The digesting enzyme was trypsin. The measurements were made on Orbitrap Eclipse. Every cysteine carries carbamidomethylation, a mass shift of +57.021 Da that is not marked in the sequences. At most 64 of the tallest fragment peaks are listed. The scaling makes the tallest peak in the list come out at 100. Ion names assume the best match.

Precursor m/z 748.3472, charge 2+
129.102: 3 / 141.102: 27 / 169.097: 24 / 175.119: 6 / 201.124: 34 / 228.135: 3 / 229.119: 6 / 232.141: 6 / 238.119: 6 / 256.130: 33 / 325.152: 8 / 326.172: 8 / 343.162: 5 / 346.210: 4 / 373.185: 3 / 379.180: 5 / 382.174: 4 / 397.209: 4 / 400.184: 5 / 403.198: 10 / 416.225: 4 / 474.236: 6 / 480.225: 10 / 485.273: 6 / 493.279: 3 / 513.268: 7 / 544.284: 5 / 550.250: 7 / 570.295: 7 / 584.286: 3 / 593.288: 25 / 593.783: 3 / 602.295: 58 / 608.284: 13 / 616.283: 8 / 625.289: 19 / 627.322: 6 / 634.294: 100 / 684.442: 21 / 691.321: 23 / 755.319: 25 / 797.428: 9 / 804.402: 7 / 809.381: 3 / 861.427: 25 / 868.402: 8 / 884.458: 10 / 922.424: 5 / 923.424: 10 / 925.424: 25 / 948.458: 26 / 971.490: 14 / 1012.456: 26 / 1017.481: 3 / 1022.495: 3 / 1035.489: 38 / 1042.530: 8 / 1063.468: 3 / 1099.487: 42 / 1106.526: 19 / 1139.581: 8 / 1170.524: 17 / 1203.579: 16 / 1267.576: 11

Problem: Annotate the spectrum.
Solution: 141.102 is int. PA-CO, 169.097 is int. PA, 175.119 is y1, 201.124 is a2, 229.119 is b2, 232.141 is y2, 238.119 is int. PAS-H2O, 256.130 is int. PAS, 326.172 is b3, 343.162 is int. PASS, 379.180 is y3, 397.209 is b4, 400.184 is int. PASSG, 416.225 is y4-CH4SO, 480.225 is y4, 513.268 is int. PASSGI, 544.284 is y5-CH4SO, 550.250 is y10²⁺, 602.295 is y12-CH4SO²⁺, 608.284 is y5, 625.289 is y12-H2O²⁺, 634.294 is y12²⁺, 691.321 is y6-CH4SO, 755.319 is y6, 804.402 is y7-CH4SO, 861.427 is y8-CH4SO, 868.402 is y7, 925.424 is y8, 948.458 is y9-CH4SO, 1012.456 is y9, 1035.489 is y10-CH4SO, 1099.487 is y10, 1106.526 is y11-CH4SO, 1170.524 is y11, 1203.579 is y12-CH4SO, 1267.576 is y12

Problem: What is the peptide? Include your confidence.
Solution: DLPASSGIM[Oxidation]QTM[Oxidation]GR (very strong)

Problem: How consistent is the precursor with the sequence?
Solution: That is an error of -0.5 ppm, since the calculated m/z is 748.3476.

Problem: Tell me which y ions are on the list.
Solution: y1, y2, y3, y4, y5, y6, y7, y8, y9, y10, y11 and y12.

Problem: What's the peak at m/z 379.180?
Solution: m/z 379.180 corresponds to y3, i.e. the last 3 residues (MGR), charge 1+.

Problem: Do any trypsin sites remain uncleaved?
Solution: None were missed.